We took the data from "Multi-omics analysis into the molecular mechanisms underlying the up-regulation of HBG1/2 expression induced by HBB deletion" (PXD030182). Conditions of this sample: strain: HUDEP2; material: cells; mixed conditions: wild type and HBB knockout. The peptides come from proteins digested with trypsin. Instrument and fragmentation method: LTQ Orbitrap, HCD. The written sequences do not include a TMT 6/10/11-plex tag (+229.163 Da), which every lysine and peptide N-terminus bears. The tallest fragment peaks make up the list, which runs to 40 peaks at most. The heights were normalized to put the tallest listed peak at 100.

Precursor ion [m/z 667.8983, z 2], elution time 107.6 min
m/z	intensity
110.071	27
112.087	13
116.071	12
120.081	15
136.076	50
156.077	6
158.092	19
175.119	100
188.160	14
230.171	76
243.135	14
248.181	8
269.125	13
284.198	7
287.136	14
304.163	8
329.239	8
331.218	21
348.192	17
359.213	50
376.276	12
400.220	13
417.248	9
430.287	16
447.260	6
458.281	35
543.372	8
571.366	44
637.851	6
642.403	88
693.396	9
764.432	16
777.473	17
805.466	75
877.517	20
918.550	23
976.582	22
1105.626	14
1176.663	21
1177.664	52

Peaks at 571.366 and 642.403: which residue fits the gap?
For a gap of 71.037, the match is alanine (A), with residue mass 71.037.

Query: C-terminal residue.
It is arginine (R).

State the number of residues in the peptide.
9 amino acid residues.

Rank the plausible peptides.
#1 EVIAYILER, probability 0.99

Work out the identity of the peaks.
112.087 = imm R-17; 136.076 = imm Y; 158.092 = y1-17; 175.119 = y1; 230.171 = cleaved tag; 243.135 = internal-LE; 284.198 = internal-VIA; 287.136 = y2-17; 304.163 = y2; 331.218 = a1; 348.192 = internal-IAY; 359.213 = b1; 400.220 = y3-17; 417.248 = y3; 430.287 = a2; 447.260 = internal-VIAY; 458.281 = b2; 543.372 = a3; 571.366 = b3; 642.403 = b4; 693.396 = y5; 764.432 = y6; 777.473 = a5; 805.466 = b5; 877.517 = y7; 918.550 = b6; 976.582 = y8

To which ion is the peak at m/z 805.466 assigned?
m/z 805.466 is due to b5, that is, the first 5 residues (EVIAY), charge 1+.